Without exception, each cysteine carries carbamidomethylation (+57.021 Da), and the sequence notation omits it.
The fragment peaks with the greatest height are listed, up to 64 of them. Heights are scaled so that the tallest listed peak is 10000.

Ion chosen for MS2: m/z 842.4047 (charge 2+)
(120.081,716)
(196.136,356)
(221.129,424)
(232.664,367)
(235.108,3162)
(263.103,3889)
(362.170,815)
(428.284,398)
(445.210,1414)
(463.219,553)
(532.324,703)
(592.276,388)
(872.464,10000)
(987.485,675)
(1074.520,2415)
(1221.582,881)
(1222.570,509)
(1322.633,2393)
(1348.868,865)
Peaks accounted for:
| m/z | ion |
|---|---|
| 532.324 | y4 |
| 872.464 | y7 |
| 987.485 | y8 |
| 1074.520 | y9 |
| 1221.582 | y10 |
| 1322.633 | y11 |
| 263.103 | b2 |
| 362.170 | b3 |
| 463.219 | b4 |
| 445.210 | b4-H2O |
| 592.276 | b5-H2O |
| 235.108 | a2 |
| 120.081 | immonium F |
Candidate sequences:
- DFVTFSDPENPFIR, 99%
Formula: C78H110N18O24
Calculated monoisotopic mass: 1682.7940 Da
Mass error: +0.5 ppm
Share of listed intensity explained: 91%
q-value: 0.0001
Neutral mass: 1682.795 Da
Residues the ladder does not order: D1-F2, P8-N10, P11-R14

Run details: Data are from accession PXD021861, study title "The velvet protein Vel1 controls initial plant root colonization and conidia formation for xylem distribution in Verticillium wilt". Material from Verticillium dahliae JR2 was analysed. Experimental condition: strain: JR2; material: mycelium; medium: potato dextrose medium; time: 72 h growth; extract: GFP-Trap affinity pull-down. The protease here was trypsin. For these measurements the instrument was Q Exactive HF. The software merged each recognised isotope cluster into one peak at charge 1.